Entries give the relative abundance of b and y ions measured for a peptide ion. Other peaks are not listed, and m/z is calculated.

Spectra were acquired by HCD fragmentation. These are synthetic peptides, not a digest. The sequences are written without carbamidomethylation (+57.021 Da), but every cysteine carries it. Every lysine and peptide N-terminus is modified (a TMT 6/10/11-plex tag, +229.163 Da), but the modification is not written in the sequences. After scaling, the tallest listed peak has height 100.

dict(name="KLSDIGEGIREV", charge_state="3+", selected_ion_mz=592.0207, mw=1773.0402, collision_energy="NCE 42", mz=[118.086, 247.129, 294.218, 350.760, 394.276, 403.230, 451.789, 508.331, 516.314, 536.842, 573.336, 601.363, 629.874, 686.416, 702.378, 759.400, 872.484, 902.571, 987.511, 1074.543, 1187.627, 1258.741], intensity=[3, 1, 19, 7, 9, 4, 100, 13, 14, 20, 22, 22, 46, 6, 2, 21, 27, 3, 4, 6, 6, 2], label=["y1", "y2", "b1(2+)", "b2(2+)", "b3(2+)", "y3", "b4(2+)", "b5(2+)", "y4", "b6(2+)", "y5", "b7(2+)", "b8(2+)", "b9(2+)", "y6", "y7", "y8", "b4", "y9", "y10", "y11", "b8"])

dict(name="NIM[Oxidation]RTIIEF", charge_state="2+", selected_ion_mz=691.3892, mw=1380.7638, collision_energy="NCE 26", mz=[166.086, 295.129, 344.213, 431.244, 457.297, 487.786, 544.328, 608.850, 760.434, 778.446, 861.481, 974.565, 1038.565, 1087.650], intensity=[4, 7, 8, 5, 6, 14, 30, 100, 6, 5, 5, 7, 6, 11], label=["y1", "y2", "b1", "b5(2+)", "b2", "b6(2+)", "b7(2+)", "b8(2+)", "b4", "y6", "b5", "b6", "y8", "b7"])

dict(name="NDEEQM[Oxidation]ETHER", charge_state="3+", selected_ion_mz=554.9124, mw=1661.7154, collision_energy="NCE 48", mz=[175.119, 221.114, 271.638, 304.162, 344.213, 441.220, 459.240, 542.268, 588.283, 671.311, 680.288, 717.325, 845.384], intensity=[37, 9, 4, 22, 18, 24, 100, 21, 59, 15, 1, 22, 8], label=["y1", "y3(2+)", "y4(2+)", "y2", "b1", "y3", "b2", "y4", "b3", "y5", "b9(2+)", "b4", "b5"])

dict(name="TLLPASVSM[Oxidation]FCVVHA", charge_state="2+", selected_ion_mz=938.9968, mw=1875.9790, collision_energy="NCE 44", mz=[227.114, 326.182, 331.218, 444.302, 557.386, 585.281, 654.439, 725.476, 812.508, 911.576, 998.608, 1145.644], intensity=[62, 8, 52, 77, 100, 2, 3, 22, 24, 8, 8, 2], label=["y2", "y3", "b1", "b2", "b3", "y5", "b4", "b5", "b6", "b7", "b8", "b9"])

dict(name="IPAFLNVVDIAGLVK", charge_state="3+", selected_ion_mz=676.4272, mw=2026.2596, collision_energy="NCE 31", mz=[343.254, 376.276, 475.344, 511.344, 588.428, 645.450, 658.413, 716.487, 771.497, 885.540, 944.598, 984.608, 1043.666, 1083.676, 1198.703], intensity=[14, 60, 58, 4, 17, 100, 33, 46, 43, 49, 17, 15, 4, 4, 22], label=["b1", "y1", "y2", "b3", "y3", "y4", "b4", "y5", "b5", "b6", "y7", "b7", "y8", "b8", "b9"])

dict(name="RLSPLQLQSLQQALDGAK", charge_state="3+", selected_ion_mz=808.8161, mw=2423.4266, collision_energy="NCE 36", mz=[293.697, 376.276, 386.271, 398.766, 447.313, 462.795, 499.355, 504.334, 519.337, 583.366, 586.387, 619.361, 626.882, 683.440, 732.445, 747.454, 796.524, 803.482, 811.483, 847.002, 903.544, 924.583, 931.541, 961.057, 989.568, 1025.086, 1037.667, 1059.600, 1165.725, 1172.684, 1252.757, 1259.716, 1365.842, 1387.774, 1493.900, 1500.858, 1621.959, 1692.996], intensity=[1, 32, 5, 4, 13, 37, 3, 100, 19, 58, 10, 76, 62, 26, 58, 58, 9, 74, 55, 32, 6, 19, 27, 13, 2, 1, 12, 16, 12, 5, 10, 9, 12, 2, 9, 1, 2, 1], label=["b3(2+)", "y1", "b1", "b5(2+)", "y2", "b6(2+)", "b2", "y3", "b7(2+)", "b8(2+)", "b3", "y4", "b9(2+)", "b4", "y5", "b11(2+)", "b5", "y6", "b12(2+)", "b13(2+)", "b14(2+)", "b6", "y7", "b15(2+)", "b16(2+)", "b17(2+)", "b7", "y8", "b8", "y9", "b9", "y10", "b10", "y11", "b11", "y12", "b12", "b13"])

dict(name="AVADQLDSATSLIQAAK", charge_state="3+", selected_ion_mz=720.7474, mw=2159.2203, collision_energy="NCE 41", mz=[301.207, 376.276, 400.276, 447.313, 471.313, 518.350, 586.340, 646.409, 714.398, 759.493, 827.482, 942.509, 1029.541], intensity=[16, 83, 23, 70, 23, 64, 58, 49, 100, 29, 32, 31, 11], label=["b1", "y1", "b2", "y2", "b3", "y3", "b4", "y4", "b5", "y5", "b6", "b7", "b8"])

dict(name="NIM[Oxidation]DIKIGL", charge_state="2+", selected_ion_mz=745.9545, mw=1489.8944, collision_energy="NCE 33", mz=[302.207, 344.213, 457.297, 595.354, 604.333, 651.896, 659.465, 680.407, 719.360, 772.549, 832.444, 887.576, 1034.612, 1147.696], intensity=[1, 93, 62, 77, 11, 79, 44, 31, 64, 100, 12, 16, 11, 6], label=["y3", "b1", "b2", "b6(2+)", "b3", "b7(2+)", "y4", "b8(2+)", "b4", "y5", "b5", "y6", "y7", "y8"])